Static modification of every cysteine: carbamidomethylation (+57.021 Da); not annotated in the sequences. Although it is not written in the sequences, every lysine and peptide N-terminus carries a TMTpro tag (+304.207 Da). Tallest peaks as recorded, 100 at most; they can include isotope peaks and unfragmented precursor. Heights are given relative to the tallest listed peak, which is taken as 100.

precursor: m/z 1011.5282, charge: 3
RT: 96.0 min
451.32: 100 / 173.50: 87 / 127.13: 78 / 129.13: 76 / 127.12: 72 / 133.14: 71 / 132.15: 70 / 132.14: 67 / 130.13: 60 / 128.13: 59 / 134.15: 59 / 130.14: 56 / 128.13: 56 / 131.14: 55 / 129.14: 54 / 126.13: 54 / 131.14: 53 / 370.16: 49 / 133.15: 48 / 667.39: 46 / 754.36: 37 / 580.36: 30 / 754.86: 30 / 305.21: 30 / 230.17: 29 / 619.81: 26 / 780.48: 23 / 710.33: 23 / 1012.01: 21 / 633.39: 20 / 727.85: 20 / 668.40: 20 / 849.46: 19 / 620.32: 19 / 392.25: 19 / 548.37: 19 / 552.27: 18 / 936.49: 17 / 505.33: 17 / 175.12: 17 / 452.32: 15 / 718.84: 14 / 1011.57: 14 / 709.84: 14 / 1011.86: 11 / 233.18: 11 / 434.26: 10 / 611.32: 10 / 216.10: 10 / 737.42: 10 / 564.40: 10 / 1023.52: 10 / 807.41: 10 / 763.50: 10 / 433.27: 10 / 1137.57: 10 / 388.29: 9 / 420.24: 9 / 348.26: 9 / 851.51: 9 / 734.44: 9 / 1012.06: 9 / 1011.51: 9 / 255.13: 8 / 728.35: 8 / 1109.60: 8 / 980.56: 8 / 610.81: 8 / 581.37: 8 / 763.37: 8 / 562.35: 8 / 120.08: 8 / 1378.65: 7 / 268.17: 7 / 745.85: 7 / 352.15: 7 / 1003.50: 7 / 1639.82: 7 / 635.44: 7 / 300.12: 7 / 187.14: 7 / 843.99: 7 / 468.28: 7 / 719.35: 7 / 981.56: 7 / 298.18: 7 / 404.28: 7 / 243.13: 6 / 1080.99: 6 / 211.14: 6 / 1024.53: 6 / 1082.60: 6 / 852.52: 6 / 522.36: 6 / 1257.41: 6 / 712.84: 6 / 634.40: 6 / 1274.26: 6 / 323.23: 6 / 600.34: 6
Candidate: SLQTDSSNTDTALATLEEALSEK (99%)
Mods: only the fixed ones | Formula: C115[13C]14H216N28[15N]4O50 | Monoisotopic mass: 3031.5694 Da | Bonds covered: 15 of 22 | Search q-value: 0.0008 | Observed mass: 3031.563 Da
Assignments: 126.13 [reporter ion] | 127.12 [reporter ion] | 127.13 [reporter ion] | 128.13 [reporter ion] | 128.13 [reporter ion] | 129.13 [reporter ion] | 129.14 [reporter ion] | 130.13 [reporter ion] | 130.14 [reporter ion] | 131.14 [reporter ion] | 131.14 [reporter ion] | 132.14 [reporter ion] | 132.15 [reporter ion] | 133.14 [reporter ion] | 133.15 [reporter ion] | 134.15 [reporter ion] | 305.21 [whole tag] | 392.25 [b_1+] | 451.32 [y_1+] | 452.32 [y_1+ 13C] | 505.33 [b_2+] | 562.35 [y_2-H2O+] | 580.36 [y_2+] | 581.37 [y_2+ 13C] | 633.39 [b_3+] | 634.40 [b_3+ 13C] | 667.39 [y_3+] | 668.40 [y_3+ 13C] | 734.44 [b_4+] | 780.48 [y_4+] | 849.46 [b_5+] | 851.51 [y_5+] | 852.52 [y_5+ 13C] | 936.49 [b_6+] | 980.56 [y_6+] | 981.56 [y_6+ 13C] | 1023.52 [b_7+] | 1024.53 [b_7+ 13C] | 1109.60 [y_7+] | 1137.57 [b_8+]

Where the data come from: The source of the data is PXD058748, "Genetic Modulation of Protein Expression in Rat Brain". The biological source of the sample is Rattus norvegicus. The sample: material: whole brain. The protein sample was treated with trypsin for digestion. Acquired on Orbitrap Fusion with HCD.